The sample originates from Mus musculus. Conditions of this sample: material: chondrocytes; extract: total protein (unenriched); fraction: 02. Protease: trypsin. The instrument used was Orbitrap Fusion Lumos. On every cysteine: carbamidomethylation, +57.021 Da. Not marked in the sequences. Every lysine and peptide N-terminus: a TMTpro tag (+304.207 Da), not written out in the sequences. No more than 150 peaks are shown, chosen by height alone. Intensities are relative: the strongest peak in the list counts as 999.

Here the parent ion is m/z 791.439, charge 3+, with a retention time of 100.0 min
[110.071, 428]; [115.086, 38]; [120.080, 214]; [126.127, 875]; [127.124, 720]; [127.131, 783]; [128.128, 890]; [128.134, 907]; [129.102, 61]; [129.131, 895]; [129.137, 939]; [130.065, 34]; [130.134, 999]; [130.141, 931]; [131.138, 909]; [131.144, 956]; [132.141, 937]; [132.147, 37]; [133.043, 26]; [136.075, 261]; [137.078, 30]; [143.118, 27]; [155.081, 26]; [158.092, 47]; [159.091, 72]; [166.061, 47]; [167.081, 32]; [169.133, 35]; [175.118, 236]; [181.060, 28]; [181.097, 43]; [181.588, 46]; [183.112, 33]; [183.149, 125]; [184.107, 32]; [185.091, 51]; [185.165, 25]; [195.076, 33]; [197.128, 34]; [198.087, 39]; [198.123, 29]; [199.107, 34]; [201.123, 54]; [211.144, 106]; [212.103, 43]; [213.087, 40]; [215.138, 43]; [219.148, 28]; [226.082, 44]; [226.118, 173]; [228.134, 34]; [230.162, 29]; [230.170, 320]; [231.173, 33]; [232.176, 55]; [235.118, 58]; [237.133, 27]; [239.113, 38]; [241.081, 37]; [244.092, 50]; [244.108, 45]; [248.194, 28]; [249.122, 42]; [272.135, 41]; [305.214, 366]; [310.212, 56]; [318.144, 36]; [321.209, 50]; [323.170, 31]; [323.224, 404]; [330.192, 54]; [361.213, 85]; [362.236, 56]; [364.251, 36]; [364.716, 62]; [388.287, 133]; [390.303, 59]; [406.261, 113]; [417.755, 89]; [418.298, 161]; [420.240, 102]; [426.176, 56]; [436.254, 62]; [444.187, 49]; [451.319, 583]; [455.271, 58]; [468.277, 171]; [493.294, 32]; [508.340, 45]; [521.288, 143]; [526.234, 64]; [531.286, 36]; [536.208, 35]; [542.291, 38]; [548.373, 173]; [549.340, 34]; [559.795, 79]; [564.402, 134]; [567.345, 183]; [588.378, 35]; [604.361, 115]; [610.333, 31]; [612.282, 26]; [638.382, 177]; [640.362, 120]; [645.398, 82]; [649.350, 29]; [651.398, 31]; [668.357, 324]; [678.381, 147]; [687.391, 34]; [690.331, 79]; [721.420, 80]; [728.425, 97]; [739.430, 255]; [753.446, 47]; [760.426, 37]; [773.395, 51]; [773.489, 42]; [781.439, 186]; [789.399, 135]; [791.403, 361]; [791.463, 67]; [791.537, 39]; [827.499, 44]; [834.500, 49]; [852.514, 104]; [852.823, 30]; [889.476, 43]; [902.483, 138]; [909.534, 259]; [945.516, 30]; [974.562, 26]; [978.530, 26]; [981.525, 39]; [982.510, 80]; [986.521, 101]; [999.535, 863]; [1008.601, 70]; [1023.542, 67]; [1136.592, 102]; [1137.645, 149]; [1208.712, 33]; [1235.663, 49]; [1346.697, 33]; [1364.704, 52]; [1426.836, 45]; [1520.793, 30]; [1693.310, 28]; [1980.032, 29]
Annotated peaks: y1 at 175.118, y4++ at 272.135, y5 at 690.331, y6 at 789.399, y7 at 902.483, y8 at 999.535, y9 at 1136.592, y10 at 1235.663, y11 at 1364.704, y13 at 1520.793, b1 at 468.277, b2 at 567.345, b3 at 638.382, b4 at 739.430, b5 at 852.514, b6 at 909.534, b7 at 1008.601, b8 at 1137.645, b10++ at 687.391, y1-NH3 at 158.092, y4-NH3 at 526.234, y8-H2O at 981.525, y8-NH3 at 982.510, y9-H2O++ at 559.795, y11-H2O at 1346.697, b2-H2O at 549.340, b4-H2O at 721.420, b5-H2O at 834.500, b10-H2O++ at 678.381, int(PL-CO) at 183.149, int(TL-H2O) at 197.128, int(PL) at 211.144, int(TL) at 215.138, int(HP) at 235.118, int(VH) at 237.133, int(PLV) at 310.212, int(PLVFH[+15.9949]) at 610.333, imm. H at 110.071, imm. F at 120.080, imm. Y at 136.075, cleaved tag at 305.214, tag reporter at 126.127, tag reporter at 127.124, tag reporter at 127.131, tag reporter at 128.128, tag reporter at 128.134, tag reporter at 129.131, tag reporter at 129.137, tag reporter at 130.134, tag reporter at 130.141, tag reporter at 131.138, tag reporter at 131.144, tag reporter at 132.141, tag reporter at 132.147, imm. Y isotope at 137.078
Rank 1: YVATLGVEVHPLVFH[+15.9949]TNR - favoured, 70%